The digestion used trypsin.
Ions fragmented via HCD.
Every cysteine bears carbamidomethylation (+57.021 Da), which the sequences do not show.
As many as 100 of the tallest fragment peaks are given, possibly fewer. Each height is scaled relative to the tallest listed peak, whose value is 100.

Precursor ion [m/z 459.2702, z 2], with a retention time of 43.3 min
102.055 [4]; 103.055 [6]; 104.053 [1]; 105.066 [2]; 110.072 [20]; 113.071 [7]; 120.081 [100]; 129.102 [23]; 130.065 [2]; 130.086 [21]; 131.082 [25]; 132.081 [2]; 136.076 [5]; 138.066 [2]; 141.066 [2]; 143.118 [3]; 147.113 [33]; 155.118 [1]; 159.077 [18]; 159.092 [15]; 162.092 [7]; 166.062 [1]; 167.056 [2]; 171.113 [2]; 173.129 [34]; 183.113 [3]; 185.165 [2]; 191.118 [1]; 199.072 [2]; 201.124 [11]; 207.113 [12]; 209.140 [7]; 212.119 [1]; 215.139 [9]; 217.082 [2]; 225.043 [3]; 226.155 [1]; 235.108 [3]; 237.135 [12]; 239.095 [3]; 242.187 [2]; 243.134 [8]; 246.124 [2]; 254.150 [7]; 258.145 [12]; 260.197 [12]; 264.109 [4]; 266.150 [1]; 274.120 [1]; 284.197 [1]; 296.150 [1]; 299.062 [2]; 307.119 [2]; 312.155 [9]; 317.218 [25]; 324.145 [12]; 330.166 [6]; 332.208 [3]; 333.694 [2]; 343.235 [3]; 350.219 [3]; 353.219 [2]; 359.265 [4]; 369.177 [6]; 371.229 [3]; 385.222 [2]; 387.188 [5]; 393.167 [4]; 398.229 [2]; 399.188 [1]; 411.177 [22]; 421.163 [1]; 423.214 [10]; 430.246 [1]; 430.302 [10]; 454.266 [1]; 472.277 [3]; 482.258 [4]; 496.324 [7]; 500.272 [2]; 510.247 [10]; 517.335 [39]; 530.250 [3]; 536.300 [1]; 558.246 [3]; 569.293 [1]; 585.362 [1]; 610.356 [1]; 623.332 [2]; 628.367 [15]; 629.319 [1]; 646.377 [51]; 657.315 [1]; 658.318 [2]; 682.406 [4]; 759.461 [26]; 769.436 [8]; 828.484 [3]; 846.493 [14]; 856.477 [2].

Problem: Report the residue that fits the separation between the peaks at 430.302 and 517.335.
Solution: A gap of 87.033 fits serine (S), residue mass 87.032.

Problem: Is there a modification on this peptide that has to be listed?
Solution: Modifications to report: none.

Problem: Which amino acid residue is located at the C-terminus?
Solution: Lysine, symbol K.

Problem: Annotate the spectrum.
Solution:
* 147.113 = y1 +K
* 260.197 = y2 +L
* 317.218 = y3 +G
* 430.302 = y4 +L
* 517.335 = y5 +S
* 646.377 = y6 +E
* 759.461 = y7 +L
* 846.493 = y8 +S
* 159.077 = b2 +AS
* 129.102 = y1-H2O
* 130.086 = y1-NH3
* 242.187 = y2-H2O
* 628.367 = y6-H2O
* 371.229 = y7-H2O^2+
* 828.484 = y8-H2O
* 141.066 = b2-H2O
* 254.150 = b3-H2O
* 131.082 = a2
* 258.145 = int SLG
* 284.197 = int LGL
* 312.155 = int SLE-H2O
* 330.166 = int SLE
* 387.188 = int ESLG
* 102.055 = immonium E

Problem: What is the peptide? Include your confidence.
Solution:
1. ASLESLGLK 99%
Probable second peptide in the scan: FSWHVIK (2+), giving b2 235.108, y3 359.265, y4 496.324, b4 558.246, b5 657.315, y5 682.406, y6 769.436